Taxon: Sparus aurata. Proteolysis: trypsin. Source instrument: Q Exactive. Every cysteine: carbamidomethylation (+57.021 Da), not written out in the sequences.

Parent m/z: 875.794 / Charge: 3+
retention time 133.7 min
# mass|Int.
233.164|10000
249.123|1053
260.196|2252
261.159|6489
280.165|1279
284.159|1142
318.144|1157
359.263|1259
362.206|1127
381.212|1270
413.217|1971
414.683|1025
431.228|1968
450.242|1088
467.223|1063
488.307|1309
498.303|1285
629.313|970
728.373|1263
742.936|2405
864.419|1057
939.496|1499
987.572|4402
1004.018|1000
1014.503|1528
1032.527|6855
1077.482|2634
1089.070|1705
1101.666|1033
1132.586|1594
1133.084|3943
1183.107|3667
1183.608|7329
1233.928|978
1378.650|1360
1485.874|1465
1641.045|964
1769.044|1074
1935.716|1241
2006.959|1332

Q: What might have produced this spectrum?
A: IFTSIGEDYDERVLPSITTEVLK
Certainty: 0.99

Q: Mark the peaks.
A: y2 (260.196) | y3 (359.263) | y4 (488.307) | y9 (987.572) | y13(2+) (742.936) | y16(2+) (939.496) | y17(2+) (1004.018) | y18(2+) (1032.527) | y19(2+) (1089.070) | y20(2+) (1132.586) | y21(2+) (1183.107) | b2 (261.159) | b3 (362.206) | b4-18 (431.228) | a2 (233.164) | internal FT (249.123) | internal ERVL (498.303) | internal PSITTE (629.313) | y20(2+) 13C (1133.084) | y21(2+) 13C (1183.608)

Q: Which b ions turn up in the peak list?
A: b2 and b3.

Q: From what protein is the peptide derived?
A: Prohibitin (PHB1, A0A671W5R5), residues 105 to 127.

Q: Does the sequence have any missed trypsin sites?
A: 1 found, after R12.

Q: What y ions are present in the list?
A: y2, y3, y4, y9, y13, y16, y17, y18, y19, y20 and y21.